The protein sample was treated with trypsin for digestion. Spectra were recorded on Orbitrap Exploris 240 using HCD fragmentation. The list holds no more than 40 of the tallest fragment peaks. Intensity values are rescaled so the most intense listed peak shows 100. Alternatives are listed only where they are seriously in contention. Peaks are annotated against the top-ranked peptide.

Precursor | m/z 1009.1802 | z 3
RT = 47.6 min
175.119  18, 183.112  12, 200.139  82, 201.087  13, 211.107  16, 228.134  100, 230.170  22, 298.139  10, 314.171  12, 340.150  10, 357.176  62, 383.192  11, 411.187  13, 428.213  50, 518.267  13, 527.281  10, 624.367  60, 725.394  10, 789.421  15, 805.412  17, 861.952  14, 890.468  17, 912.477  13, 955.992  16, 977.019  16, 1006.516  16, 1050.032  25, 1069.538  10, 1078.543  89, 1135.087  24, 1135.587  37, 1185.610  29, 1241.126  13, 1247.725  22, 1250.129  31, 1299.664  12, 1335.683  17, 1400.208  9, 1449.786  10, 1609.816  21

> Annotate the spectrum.
175.119 y(1) | 518.267 y(4) | 789.421 y(7) | 890.468 y(8) | 1247.725 y(9) | 624.367 y(9)++ | 1449.786 y(11) | 725.394 y(11)++ | 1609.816 y(12) | 805.412 y(12)++ | 861.952 y(13)++ | 912.477 y(14)++ | 955.992 y(15)++ | 1006.516 y(16)++ | 1050.032 y(17)++ | 1078.543 y(18)++ | 1135.087 y(19)++ | 1185.610 y(20)++ | 1250.129 y(21)++ | 1299.664 y(22)++ | 228.134 b(2) | 357.176 b(3) | 428.213 b(4) | 527.281 b(5) | 1069.538 y(18)-H2O++ | 1241.126 y(21)-H2O++ | 211.107 b(2)-NH3 | 340.150 b(3)-NH3 | 411.187 b(4)-NH3 | 200.139 a(2) | 201.087 internal-EA | 314.171 internal-LEA | 230.170 tag ion | 1135.587 y(19)++ 13C

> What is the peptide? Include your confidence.
NLEAVETLGSTSTIC(cam)SDK(tmt)TGTLTQNR
Conf.: secure